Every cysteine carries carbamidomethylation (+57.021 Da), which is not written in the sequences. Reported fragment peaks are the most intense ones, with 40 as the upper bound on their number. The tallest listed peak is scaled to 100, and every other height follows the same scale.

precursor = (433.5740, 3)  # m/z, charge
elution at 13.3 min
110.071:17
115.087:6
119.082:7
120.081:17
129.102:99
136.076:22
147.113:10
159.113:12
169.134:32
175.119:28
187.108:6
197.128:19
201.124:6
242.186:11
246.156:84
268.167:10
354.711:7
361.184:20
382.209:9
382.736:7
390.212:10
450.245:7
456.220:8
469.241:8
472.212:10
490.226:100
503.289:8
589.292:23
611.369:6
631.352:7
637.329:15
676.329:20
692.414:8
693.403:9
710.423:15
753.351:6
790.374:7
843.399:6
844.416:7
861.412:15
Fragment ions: [(490.23, "y4"), (246.16, "y2"), (169.13, "internal PV-CO"), (175.12, "y1"), (589.29, "y5"), (361.18, "y3"), (676.33, "y6"), (197.13, "internal PV"), (861.41, "y8"), (710.42, "b7"), (159.11, "internal SV-CO"), (242.19, "b2"), (268.17, "internal PVA"), (472.21, "y4-H2O"), (693.40, "b7-NH3"), (382.21, "internal PVAN"), (692.41, "b7-H2O"), (469.24, "internal PVANS"), (790.37, "y7"), (843.40, "y8-H2O"), (187.11, "internal SV")]
Call: LKPVANSVEDAR, probability 0.98
Modifications: none
Formula: C55H95N17O19
Monoisotopic mass: 1297.6990 Da
Intensity explained: 63%
Bonds covered: 9 of 11
Residues the ladder does not order: L1-K2, P3-V4

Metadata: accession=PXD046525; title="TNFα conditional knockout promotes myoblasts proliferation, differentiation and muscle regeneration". Sample species: Mus musculus. Experimental condition: material: primary myoblasts; genotype: floxed control (Tnf flox); time: 2 days differentiation; extract: nuclear protein fraction. Protease used: trypsin. Run on Orbitrap Exploris 480, fragmented with HCD.